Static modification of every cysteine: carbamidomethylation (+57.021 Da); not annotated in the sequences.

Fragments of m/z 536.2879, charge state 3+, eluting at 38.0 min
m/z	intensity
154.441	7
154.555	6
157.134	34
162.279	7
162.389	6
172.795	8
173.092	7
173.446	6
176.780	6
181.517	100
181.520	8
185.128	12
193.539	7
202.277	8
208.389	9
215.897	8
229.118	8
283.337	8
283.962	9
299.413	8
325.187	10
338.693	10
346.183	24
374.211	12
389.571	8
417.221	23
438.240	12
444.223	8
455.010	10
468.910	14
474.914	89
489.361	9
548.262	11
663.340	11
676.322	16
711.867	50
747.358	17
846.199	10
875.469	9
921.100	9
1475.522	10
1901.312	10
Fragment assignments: 346.183: y(4), 417.221: y(5), 548.262: y(6), 676.322: y(8), 747.358: y(9), 663.340: y(15)++, 711.867: y(16)++, 474.914: y(16)+++, 185.128: b(2), 374.211: b(8)++, 157.134: a(2), 325.187: internal PGAV
Proposed peptide: AIPGAVHTLAGAMAGGGR (prob. 90%)
Molecular formula: C68H115N23O20S
Calculated monoisotopic mass: 1605.8409 Da
Mass error: +0.6 ppm
Bond coverage: 8 of 17
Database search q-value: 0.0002
From protein: Uncharacterized protein (CHLRE_09g403050v5, A0A2K3DCP1)

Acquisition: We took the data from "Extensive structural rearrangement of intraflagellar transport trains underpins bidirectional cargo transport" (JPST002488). Source organism: Chlamydomonas reinhardtii. Experimental condition: strain: CC-4422 (dhc1b-3, mt+); genotype: dhc1b-3 temperature-sensitive dynein-2 heavy chain mutant; material: cilia; treatment: 34 °C for 10 hours, in situ DSSO cross-linking; medium: Tris-acetate-phosphate (TAP); extract: DSSO cross-linked peptides, size exclusion chromatography fraction; fraction: SEC C4. The peptides result from digestion with trypsin. The experiment used Orbitrap Eclipse as its mass spectrometer.